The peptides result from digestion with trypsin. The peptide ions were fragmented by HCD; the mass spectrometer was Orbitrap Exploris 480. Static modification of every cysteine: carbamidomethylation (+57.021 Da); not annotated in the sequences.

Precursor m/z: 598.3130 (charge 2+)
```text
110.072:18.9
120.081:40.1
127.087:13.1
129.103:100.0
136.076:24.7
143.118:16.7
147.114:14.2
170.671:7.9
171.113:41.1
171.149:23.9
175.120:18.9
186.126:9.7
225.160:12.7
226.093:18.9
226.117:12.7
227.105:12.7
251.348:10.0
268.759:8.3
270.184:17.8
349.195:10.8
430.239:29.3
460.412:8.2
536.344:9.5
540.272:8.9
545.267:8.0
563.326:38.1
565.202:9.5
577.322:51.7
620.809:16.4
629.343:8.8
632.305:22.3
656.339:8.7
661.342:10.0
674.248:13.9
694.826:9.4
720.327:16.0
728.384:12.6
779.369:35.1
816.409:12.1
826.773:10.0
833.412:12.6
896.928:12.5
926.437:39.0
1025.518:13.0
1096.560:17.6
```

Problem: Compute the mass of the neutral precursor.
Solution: Neutral mass = 2 × (m/z − 1.00728) = 1194.611 Da.

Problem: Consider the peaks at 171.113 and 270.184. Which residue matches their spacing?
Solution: Between the peaks lies a gap of 99.071, matching valine (V), for which the residue mass is 99.068.

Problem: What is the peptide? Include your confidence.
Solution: VAVFFSN(deam)GPTR (confidence 99%)

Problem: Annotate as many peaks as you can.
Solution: 120.081 (immonium F), 143.118 (a2), 171.113 (b2), 175.120 (y1), 270.184 (b3), 430.239 (y4), 540.272 (y10-NH3++), 545.267 (y5), 632.305 (y6), 779.369 (y7), 926.437 (y8), 1025.518 (y9), 1096.560 (y10)

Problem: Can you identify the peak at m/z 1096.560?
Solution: Ion: y10. m/z: 1096.560. Corresponds to the last 10 residues (AVFFSNGPTR), charge 1+.

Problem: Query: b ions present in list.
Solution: b2 and b3.